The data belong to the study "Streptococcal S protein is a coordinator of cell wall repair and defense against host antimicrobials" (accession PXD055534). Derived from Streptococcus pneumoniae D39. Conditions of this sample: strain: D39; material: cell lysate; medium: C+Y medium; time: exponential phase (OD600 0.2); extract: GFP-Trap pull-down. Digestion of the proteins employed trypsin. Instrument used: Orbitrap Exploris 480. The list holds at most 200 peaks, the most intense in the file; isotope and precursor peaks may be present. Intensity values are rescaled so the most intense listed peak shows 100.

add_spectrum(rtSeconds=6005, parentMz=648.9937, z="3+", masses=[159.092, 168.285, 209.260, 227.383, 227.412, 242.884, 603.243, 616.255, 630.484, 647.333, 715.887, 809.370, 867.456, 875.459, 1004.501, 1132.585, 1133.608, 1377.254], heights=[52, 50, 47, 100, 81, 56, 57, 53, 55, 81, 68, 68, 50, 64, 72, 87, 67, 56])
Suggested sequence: VNDWNAIKEIDEETIR
Match probability: 0.90
Other possibilities: none found
Modifications: none
Precursor error: +0.2 ppm
Share of listed intensity explained: 22%
Bonds covered: 3 of 15
Taxon: Streptococcus pneumoniae
Neutral mass: 1943.959 Da
Order not fixed by the main ion series: V1-W4, N5-K8, I10-R16
Labelled peaks: 159.092 = imm W, 715.887 = y12 2+, 875.459 = y7, 1004.501 = y8